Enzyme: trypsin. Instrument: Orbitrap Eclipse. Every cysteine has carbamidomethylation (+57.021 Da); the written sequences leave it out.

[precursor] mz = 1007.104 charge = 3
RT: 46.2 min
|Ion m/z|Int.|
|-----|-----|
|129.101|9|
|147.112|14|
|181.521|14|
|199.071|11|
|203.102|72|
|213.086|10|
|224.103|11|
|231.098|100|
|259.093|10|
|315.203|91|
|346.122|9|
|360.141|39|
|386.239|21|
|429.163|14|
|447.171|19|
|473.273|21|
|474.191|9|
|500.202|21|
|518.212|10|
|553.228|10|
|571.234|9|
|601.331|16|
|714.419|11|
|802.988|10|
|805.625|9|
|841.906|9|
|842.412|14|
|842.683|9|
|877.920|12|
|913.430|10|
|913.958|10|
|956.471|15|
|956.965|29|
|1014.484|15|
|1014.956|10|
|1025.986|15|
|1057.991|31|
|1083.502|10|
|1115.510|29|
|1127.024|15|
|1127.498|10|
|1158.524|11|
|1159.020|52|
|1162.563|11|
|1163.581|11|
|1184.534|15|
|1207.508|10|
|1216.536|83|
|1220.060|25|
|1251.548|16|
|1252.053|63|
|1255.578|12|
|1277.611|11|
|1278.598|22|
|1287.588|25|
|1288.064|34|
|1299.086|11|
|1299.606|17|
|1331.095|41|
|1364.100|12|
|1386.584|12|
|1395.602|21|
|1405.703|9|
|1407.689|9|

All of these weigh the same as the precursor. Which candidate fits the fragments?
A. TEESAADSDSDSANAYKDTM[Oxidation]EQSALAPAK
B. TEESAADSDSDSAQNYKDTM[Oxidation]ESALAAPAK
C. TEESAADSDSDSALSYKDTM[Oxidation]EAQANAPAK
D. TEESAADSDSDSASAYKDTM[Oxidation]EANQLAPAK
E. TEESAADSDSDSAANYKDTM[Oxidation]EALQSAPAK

Option E: TEESAADSDSDSAANYKDTM[Oxidation]EALQSAPAK. Per candidate, the matched b and y ions number 13 for A, 10 for B, 10 for C, 10 for D and 17 for E.

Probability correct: 0.99
Peak annotations: y1-H2O = 129.10, y1 = 147.11, a2 = 203.10, b2-H2O = 213.09, b2 = 231.10, int. EE = 259.09, y3 = 315.20, b3 = 360.14, y4 = 386.24, b4-H2O = 429.16, b4 = 447.17, y5 = 473.27, b5-H2O = 500.20, b5 = 518.21, b6-H2O = 571.23, y6 = 601.33, y7 = 714.42, y15++ = 841.91, y15++ 13C = 842.41, y18++ = 956.47, y18++ 13C = 956.97, y22++ = 1158.52, y11 = 1162.56, y23-NH3++ = 1207.51, y24++ = 1251.55, y12 = 1277.61, y27-NH3++ = 1386.58, y13 = 1405.70